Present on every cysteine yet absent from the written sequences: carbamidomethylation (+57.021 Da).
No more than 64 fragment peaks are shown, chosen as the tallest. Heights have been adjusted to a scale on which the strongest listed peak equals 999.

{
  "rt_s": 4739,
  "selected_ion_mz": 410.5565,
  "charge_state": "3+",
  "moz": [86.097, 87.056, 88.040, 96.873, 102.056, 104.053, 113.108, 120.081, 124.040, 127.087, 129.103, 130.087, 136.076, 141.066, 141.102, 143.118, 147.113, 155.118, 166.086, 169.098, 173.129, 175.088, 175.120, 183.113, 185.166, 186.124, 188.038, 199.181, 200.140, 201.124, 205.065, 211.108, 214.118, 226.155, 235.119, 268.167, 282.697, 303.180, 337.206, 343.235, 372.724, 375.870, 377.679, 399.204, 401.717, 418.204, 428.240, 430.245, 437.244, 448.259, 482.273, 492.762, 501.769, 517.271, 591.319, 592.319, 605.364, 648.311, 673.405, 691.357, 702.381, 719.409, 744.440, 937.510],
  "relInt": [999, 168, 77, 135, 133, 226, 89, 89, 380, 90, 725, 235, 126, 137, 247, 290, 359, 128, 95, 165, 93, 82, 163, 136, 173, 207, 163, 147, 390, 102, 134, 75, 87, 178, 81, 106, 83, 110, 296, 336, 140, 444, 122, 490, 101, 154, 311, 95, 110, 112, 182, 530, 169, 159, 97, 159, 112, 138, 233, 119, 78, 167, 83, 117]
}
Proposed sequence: NLEEAPKW(ox)VK
Match confidence: fair, 75%
Neutral mass: 1228.648 Da
Ion assignments: 86.097 (immonium L/I), 87.056 (a1), 102.056 (immonium E), 129.103 (y1-H2O), 130.087 (y1-NH3), 147.113 (y1), 200.140 (a2), 211.108 (b2-NH3), 337.206 (y5 2+), 372.724 (y6 2+), 428.240 (y7-H2O 2+), 430.245 (y3-H2O), 437.244 (y7 2+), 448.259 (y3), 492.762 (y8-H2O 2+), 501.769 (y8 2+), 673.405 (y5), 744.440 (y6)

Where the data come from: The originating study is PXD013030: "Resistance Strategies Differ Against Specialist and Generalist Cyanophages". Experimental condition: organism: Synechococcus; treatment: cyanophage infection. Peptides were produced with trypsin as the protease. Mass spectrometer Q Exactive, fragmentation HCD.